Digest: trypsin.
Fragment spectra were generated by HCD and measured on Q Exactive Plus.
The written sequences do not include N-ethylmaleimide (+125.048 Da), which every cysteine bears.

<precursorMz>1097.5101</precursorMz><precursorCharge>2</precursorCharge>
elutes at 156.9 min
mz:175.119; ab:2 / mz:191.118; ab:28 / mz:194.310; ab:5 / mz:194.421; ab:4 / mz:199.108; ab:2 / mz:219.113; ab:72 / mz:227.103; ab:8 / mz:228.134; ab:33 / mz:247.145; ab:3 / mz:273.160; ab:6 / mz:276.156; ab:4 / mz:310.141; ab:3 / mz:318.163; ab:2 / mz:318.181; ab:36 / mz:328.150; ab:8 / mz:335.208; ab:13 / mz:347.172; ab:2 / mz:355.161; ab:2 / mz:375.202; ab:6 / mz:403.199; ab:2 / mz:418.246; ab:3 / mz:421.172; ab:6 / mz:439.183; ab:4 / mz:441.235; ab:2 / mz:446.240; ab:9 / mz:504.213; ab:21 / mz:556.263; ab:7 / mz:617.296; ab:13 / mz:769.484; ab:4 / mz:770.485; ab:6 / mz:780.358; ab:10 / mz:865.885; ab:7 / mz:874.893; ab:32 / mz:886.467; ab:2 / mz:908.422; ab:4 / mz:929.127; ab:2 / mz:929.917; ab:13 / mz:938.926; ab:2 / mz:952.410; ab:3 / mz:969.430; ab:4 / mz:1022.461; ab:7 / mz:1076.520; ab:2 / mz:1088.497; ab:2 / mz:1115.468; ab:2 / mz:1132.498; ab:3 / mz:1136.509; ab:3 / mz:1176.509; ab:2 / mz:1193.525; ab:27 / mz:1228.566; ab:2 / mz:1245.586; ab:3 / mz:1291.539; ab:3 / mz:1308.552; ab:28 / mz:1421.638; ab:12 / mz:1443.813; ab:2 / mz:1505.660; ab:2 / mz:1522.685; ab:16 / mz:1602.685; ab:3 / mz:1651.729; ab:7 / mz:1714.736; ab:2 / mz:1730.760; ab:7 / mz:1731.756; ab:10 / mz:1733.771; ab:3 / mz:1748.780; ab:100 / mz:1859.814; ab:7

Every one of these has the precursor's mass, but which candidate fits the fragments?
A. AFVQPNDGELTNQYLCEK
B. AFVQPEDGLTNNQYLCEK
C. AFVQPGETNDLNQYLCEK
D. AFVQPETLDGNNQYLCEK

Option D.

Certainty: 99%
Annotation: 191.118 is a2+, 199.108 is int. PE-CO, 219.113 is b2+, 227.103 is int. PE, 228.134 is int. VQ, 247.145 is int. FV, 276.156 is y2+, 310.141 is int. PET-H2O, 318.181 is b3+, 328.150 is int. PET, 355.161 is int. QPE, 375.202 is int. FVQ, 418.246 is a4+, 441.235 is int. PETL, 446.240 is b4+, 504.213 is y3+, 556.263 is int. PETLD, 617.296 is y4+, 780.358 is y5+, 865.885 is y14-H2O++, 874.893 is y14++, 886.467 is b8+, 908.422 is y6+, 929.917 is y15-H2O++, 938.926 is y15++, 1022.461 is y7+, 1088.497 is prec-H2O++, 1136.509 is y8+, 1176.509 is y9-NH3+, 1193.525 is y9+, 1308.552 is y10+, 1421.638 is y11+, 1505.660 is y12-NH3+, 1522.685 is y12+, 1651.729 is y13+, 1730.760 is y14-H2O+, 1731.756 is y14-NH3+, 1748.780 is y14+, 1859.814 is y15-NH3+